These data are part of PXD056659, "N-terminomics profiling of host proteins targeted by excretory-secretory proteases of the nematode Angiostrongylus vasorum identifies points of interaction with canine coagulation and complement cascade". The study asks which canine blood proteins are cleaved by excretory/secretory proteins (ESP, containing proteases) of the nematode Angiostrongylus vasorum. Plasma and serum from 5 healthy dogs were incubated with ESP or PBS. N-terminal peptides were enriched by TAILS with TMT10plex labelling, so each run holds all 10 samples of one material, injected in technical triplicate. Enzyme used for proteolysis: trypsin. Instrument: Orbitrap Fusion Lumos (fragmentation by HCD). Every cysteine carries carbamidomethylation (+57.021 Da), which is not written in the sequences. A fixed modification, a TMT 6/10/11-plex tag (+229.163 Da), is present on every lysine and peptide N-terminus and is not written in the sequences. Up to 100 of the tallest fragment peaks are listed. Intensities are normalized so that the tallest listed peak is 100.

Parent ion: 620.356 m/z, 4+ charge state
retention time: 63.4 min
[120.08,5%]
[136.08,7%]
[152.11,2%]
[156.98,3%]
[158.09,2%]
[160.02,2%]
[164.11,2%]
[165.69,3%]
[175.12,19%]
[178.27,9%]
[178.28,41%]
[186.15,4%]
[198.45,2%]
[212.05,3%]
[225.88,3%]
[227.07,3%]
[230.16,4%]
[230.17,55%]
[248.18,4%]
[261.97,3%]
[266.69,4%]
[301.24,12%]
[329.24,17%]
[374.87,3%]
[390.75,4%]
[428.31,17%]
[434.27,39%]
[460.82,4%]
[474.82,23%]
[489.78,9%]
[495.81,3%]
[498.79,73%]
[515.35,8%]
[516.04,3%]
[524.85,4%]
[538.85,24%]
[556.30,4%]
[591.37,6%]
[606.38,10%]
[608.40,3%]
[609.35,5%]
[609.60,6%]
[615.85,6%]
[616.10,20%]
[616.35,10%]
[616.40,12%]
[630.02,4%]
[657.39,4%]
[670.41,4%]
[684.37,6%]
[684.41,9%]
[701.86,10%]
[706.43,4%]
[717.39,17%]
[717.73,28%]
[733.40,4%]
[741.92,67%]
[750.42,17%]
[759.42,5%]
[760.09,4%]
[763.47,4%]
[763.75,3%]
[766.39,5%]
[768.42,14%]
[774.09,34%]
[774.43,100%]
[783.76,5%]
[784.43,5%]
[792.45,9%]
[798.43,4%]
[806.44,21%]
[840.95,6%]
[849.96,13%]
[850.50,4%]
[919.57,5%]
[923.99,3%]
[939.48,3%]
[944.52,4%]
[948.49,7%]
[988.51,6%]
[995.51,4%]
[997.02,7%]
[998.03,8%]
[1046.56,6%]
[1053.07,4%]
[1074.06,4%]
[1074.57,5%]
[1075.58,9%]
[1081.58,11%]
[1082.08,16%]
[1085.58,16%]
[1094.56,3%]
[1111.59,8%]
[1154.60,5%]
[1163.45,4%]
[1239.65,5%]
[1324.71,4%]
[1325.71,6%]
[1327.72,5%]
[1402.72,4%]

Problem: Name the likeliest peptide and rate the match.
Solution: VVYKQYQDESFTKR
P(correct): 99%
Runners-up: none in contention

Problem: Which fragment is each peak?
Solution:
Imm-F	120.08
Imm-Y	136.08
y1-NH3	158.09
y1	175.12
whole tag	230.17
y2^2+	266.69
a1	301.24
b1	329.24
y4^2+	390.75
b2	428.31
y5^2+	434.27
b4^2+	474.82
y6-H2O^2+	489.78
y6^2+	498.79
y2-NH3	515.35
b5^2+	538.85
y7^2+	556.30
b3	591.37
int FTK	606.38
precursor-H2O^4+	615.85
precursor-NH3^4+	616.10
precursor-NH3^4+ isotope	616.35
y3-NH3	616.40
y11^3+	630.02
y12^3+	684.37
b7^2+	684.41
y9^2+	701.86
y13^3+	717.39
y13^3+ isotope	717.73
b8-NH3^2+	733.40
b8^2+	741.92
y4-NH3	763.47
b9^2+	806.44
b10-H2O^2+	840.95
b10^2+	849.96
y5-NH3	850.50
y11^2+	944.52
y13^2+	1075.58
y7-NH3	1094.56
y7	1111.59
y8	1239.65
y9	1402.72

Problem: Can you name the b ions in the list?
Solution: b1, b2, b3, b4, b5, b7, b8, b9 and b10.

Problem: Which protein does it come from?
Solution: Coagulation factor V (F5, A0A8C0PAQ0, Canis lupus), residues 394 to 407 (not unique: other genes encoding it, 1).